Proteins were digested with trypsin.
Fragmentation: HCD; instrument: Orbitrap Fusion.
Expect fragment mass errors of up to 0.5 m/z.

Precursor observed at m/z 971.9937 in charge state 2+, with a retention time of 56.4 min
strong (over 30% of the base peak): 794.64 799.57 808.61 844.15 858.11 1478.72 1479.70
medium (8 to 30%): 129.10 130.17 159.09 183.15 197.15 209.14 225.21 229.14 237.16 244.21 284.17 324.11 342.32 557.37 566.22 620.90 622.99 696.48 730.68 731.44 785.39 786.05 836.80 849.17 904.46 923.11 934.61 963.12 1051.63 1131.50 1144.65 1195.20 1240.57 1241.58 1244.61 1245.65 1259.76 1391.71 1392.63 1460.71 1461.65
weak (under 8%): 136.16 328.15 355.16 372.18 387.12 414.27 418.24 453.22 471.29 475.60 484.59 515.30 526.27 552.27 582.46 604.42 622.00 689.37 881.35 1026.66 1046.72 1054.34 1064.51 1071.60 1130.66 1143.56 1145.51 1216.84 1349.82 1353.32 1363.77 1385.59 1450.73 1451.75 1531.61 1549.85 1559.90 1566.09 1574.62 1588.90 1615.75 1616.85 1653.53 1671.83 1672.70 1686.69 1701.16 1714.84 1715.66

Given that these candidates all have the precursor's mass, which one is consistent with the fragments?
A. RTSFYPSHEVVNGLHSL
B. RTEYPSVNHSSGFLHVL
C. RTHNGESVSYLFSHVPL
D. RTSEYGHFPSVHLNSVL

Option C: RTHNGESVSYLFSHVPL. Ion matches (b and y): 5 for A, 2 for B, 17 for C and 1 for D.

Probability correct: 0.98
Fragment matches:
229.14	y2
328.15	y3
552.27	y5
689.37	y12(2+)
566.22	b5
881.35	b8
1131.50	b10
1244.61	b11
622.99	b11(2+)
1391.71	b12
696.48	b12(2+)
1478.72	b13
1615.75	b14
808.61	b14(2+)
1714.84	b15
858.11	b15(2+)
1143.56	y10-H2O
1460.71	b13-H2O
799.57	b14-H2O(2+)
129.10	a1
1363.77	a12
1450.73	a13
963.12	p-H2O(2+)
136.16	Imm-Y
1245.65	b11+i
1392.63	b12+i
1479.70	b13+i
1616.85	b14+i
1715.66	b15+i